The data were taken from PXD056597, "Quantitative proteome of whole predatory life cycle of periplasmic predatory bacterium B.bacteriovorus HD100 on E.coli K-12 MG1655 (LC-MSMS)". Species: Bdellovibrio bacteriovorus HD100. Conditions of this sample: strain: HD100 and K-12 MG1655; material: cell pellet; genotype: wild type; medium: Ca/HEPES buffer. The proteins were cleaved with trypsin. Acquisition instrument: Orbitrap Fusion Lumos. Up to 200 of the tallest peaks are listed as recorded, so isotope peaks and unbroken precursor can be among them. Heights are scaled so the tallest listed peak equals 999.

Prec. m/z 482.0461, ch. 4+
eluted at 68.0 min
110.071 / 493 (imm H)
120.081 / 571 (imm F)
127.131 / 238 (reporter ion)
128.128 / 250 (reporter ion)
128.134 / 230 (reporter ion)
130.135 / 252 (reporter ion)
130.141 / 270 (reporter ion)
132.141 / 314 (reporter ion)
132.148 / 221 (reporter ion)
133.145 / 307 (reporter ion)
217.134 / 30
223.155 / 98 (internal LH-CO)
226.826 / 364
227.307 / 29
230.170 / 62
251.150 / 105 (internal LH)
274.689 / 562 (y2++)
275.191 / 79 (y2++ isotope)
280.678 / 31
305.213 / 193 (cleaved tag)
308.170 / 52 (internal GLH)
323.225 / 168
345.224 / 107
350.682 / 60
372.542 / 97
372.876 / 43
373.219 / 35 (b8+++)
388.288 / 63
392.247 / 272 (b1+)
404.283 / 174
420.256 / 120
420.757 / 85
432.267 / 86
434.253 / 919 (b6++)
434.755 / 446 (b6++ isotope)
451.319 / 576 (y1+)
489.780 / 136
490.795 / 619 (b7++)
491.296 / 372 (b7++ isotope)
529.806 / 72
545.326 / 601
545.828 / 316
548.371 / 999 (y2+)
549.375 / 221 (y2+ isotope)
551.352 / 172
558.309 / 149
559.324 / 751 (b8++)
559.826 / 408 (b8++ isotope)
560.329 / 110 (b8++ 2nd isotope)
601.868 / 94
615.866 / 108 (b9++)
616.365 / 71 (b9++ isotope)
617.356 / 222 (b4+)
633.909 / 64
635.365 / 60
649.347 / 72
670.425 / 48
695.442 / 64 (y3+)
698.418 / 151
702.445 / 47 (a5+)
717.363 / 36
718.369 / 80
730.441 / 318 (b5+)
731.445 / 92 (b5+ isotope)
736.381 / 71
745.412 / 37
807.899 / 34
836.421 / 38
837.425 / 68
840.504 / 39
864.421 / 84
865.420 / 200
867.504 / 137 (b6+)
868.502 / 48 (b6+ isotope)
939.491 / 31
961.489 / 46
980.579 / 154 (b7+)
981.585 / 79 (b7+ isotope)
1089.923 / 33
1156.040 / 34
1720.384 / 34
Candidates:
1. (+304.21)-SPAGLHLHIFPK(+304.21)	99%
Monoisotopic mass: 1924.1544 Da; Error: +0.5 ppm; Intensity explained: 72%; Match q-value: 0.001; Measured neutral mass: 1924.155 Da; Residues the ladder does not order: P2-G4